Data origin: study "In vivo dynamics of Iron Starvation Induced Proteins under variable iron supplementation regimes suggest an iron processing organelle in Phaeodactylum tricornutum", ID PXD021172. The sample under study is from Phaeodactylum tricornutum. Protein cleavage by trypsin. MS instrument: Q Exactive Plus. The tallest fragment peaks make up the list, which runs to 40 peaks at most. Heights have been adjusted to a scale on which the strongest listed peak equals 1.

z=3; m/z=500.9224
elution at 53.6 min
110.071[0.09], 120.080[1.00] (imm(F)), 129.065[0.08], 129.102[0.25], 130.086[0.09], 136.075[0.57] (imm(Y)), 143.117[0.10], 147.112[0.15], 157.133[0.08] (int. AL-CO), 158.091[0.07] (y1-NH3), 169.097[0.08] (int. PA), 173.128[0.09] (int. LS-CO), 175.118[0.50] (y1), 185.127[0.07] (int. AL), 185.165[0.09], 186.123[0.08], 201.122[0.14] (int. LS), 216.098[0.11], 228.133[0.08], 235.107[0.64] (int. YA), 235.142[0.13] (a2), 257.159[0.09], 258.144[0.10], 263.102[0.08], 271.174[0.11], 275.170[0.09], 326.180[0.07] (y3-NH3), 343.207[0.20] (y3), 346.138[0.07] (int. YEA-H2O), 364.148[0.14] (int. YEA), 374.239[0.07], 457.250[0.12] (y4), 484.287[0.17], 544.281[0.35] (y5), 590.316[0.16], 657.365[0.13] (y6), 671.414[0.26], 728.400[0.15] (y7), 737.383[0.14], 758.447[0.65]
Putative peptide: VYEAFYALSNPAR
How sure: 0.99
Lower-ranked matches: nothing close
Chemical formula: C70H101N17O20 | Calculated mass: 1499.7409 Da | Error: +3.0 ppm | Bond coverage: 6 of 12 | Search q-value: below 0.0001 | Protein match: Band 7 domain-containing protein (PTTT1_LOCUS53803, A0A8J9XAH0) | Protein positions: 80-92 | Neutral mass: 1499.745 Da | Order taken from the database: V1-Y6, P11-A12